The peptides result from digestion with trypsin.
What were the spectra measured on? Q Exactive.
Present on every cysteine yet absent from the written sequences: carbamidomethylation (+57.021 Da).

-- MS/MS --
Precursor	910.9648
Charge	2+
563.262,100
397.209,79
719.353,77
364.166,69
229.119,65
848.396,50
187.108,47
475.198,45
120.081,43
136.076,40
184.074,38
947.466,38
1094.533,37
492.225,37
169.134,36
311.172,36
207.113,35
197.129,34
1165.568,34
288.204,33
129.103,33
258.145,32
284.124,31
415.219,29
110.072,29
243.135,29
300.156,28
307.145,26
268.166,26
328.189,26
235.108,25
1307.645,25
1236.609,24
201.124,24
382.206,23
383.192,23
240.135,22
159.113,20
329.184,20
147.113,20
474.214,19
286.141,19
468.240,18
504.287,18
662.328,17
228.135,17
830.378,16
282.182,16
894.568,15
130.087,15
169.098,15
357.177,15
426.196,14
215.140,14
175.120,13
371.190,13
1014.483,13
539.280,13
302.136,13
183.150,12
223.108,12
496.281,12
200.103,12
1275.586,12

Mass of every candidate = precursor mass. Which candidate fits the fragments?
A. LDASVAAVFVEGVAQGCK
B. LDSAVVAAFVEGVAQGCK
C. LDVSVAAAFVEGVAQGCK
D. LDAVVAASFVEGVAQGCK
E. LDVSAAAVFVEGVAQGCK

Result: C, LDVSVAAAFVEGVAQGCK. The counts of b and y ions that match are 12 for A, 13 for B, 16 for C, 12 for D and 13 for E.

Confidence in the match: very strong, 99%
Peaks accounted for:
147.113,y1
307.145,y2
364.166,y3
492.225,y4
563.262,y5
662.328,y6
719.353,y7
848.396,y8
947.466,y9
1094.533,y10
1165.568,y11
1236.609,y12
1307.645,y13
229.119,b2
328.189,b3
415.219,b4
129.103,y1-18
130.087,y1-17
474.214,y4-18
475.198,y4-17
830.378,y8-18
397.209,b4-18
496.281,b5-18
201.124,a2
159.113,internal VS-28
169.098,internal VS-18
187.108,internal VS
200.103,internal AQ
228.135,internal GVA
240.135,internal SVA-18
258.145,internal SVA
284.124,internal DVS-18
286.141,internal VEG
302.136,internal DVS
329.184,internal SVAA
357.177,internal EGVA
120.081,immonium F